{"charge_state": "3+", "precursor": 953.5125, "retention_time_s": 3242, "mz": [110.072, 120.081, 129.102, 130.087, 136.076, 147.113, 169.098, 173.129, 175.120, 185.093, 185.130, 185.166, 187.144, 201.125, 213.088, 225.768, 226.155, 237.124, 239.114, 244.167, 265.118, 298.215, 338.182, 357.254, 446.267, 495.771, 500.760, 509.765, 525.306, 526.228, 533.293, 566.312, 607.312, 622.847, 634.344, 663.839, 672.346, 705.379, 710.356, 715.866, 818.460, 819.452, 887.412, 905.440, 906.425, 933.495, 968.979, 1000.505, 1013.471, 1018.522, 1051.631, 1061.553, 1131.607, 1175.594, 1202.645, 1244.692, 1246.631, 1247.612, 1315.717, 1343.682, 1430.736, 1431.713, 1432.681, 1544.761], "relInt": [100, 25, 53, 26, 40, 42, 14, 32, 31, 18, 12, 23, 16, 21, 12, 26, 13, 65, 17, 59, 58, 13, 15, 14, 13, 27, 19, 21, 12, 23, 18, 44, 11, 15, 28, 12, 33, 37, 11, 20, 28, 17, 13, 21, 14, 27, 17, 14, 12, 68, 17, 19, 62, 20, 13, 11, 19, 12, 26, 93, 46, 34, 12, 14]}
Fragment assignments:
129.102	y1-H2O
130.087	y1-NH3
136.076	imm(Y)
147.113	y1
169.098	internal PA
173.129	internal SI-CO
185.093	internal SP
185.130	internal LA
201.125	internal SI
226.155	internal KP
237.124	a2
265.118	b2
298.215	internal ILA
446.267	y4
500.760	b9-H2O^2+
509.765	b9^2+
525.306	internal PNSII
526.228	internal PANQD
533.293	y5
566.312	b10^2+
607.312	b5
622.847	b11^2+
634.344	y6
663.839	y13-NH3^2+
672.346	y13^2+
705.379	y7
715.866	y14^2+
818.460	y8
905.440	b8
933.495	y9
1000.505	b9-H2O
1018.522	b9
1061.553	y10
1131.607	b10
1175.594	y11
1244.692	b11
1246.631	y12
1315.717	b12
1343.682	y13
Leading candidate: TYVDKPNSIILAISPANQDIATSDAIK - 99%
Molecular formula: C126H208N32O43
Mass error: +2.9 ppm
Matched intensity: 65%
Bonds covered: 19 of 26
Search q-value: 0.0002
From protein: Dynamin-related protein 1C (LOC123095883, W5ERE6)
Protein positions: 169-195
Precursor neutral mass: 2857.516 Da
Order not shown by the fragments: T1-Y2, V3-K5, P6-S8, D24-I26

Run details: The sample originates from Triticum aestivum. Experimental condition: material: protoplasts; genotype: transient expression of TaSGT1-GFP; treatment: bait TaSGT1-GFP; time: 16 h after transfection; extract: immunoprecipitation eluate. The enzyme used for digestion was trypsin. Fragmentation mode: HCD.